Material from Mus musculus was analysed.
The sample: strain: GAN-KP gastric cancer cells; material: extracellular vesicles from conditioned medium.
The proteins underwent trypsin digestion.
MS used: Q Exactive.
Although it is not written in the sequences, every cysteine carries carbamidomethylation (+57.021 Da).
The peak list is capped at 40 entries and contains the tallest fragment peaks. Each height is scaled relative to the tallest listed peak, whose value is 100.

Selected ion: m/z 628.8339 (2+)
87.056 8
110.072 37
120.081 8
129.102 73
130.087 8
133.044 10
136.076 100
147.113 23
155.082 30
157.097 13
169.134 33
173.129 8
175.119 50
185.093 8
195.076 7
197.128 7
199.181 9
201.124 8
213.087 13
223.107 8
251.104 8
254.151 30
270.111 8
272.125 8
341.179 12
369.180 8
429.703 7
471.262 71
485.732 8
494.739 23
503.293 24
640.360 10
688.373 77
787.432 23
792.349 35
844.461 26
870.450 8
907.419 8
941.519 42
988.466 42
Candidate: LSDPGVGQGALSR, 0.99
Formula: C52H89N17O19
Calculated monoisotopic mass: 1255.6521 Da
Precursor mass error: +0.9 ppm
Explained intensity: 40%
Order taken from the database: L1-S2, G7-Q8, G9-S12
Peak identities:
87.056 8 ?
110.072 37 ?
120.081 8 ?
129.102 73 ?
130.087 8 ?
133.044 10 ?
136.076 100 ?
147.113 23 ?
155.082 30 ?
157.097 13 ?
169.134 33 ?
173.129 8 a2
175.119 50 y1
185.093 8 ?
195.076 7 ?
197.128 7 ?
199.181 9 ?
201.124 8 b2
213.087 13 ?
223.107 8 ?
251.104 8 ?
254.151 30 int. PGV
270.111 8 int. DPG
272.125 8 ?
341.179 12 ?
369.180 8 int. DPGV
429.703 7 ?
471.262 71 y10 2+
485.732 8 ?
494.739 23 ?
503.293 24 y5
640.360 10 ?
688.373 77 y7
787.432 23 y8
792.349 35 ?
844.461 26 y9
870.450 8 ?
907.419 8 ?
941.519 42 y10
988.466 42 ?